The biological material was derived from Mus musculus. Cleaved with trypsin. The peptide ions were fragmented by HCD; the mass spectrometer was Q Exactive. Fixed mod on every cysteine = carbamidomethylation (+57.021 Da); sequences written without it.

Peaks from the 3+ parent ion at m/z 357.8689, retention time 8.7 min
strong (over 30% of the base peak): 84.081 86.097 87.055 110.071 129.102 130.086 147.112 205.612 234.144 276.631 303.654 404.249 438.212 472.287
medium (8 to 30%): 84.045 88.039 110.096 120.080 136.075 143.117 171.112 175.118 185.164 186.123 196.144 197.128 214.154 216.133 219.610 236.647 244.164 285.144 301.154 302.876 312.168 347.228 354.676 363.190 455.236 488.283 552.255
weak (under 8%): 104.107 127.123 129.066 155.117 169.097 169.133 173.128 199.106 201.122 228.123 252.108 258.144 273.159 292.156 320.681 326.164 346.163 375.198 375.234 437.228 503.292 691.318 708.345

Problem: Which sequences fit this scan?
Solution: [Delta:H(2)C(2)]-KYHNVGLSK (confidence 0.90)

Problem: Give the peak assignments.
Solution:
mz,ion
84.081,immonium K-NH3
86.097,immonium L/I
87.055,immonium N
110.071,immonium H
127.123,a1
129.102,y1-H2O
130.086,y1-NH3
136.075,immonium Y
143.117,internal GL-CO
147.112,y1
155.117,b1
171.112,internal GL
173.128,internal LS-CO
201.122,internal LS
216.133,y2-H2O
219.610,b3-NH3++
228.123,b3++
234.144,y2
252.108,internal HN
258.144,internal GLS
276.631,b4-NH3++
285.144,b4++
301.154,b2-NH3
326.164,b5-NH3++
347.228,y3
354.676,b6-NH3++
363.190,b6++
404.249,y4
437.228,b3-H2O
438.212,b3-NH3
455.236,b3
552.255,b4-NH3
708.345,b6-NH3

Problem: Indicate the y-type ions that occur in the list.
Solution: y1, y2, y3 and y4.

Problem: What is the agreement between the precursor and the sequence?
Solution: Expected m/z 357.8697; deviation -2.2 ppm.

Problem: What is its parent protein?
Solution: Heterogeneous nuclear ribonucleoprotein D0 (Hnrnpd, Q60668), residues 243 to 251.

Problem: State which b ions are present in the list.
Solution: b1, b3, b4 and b6.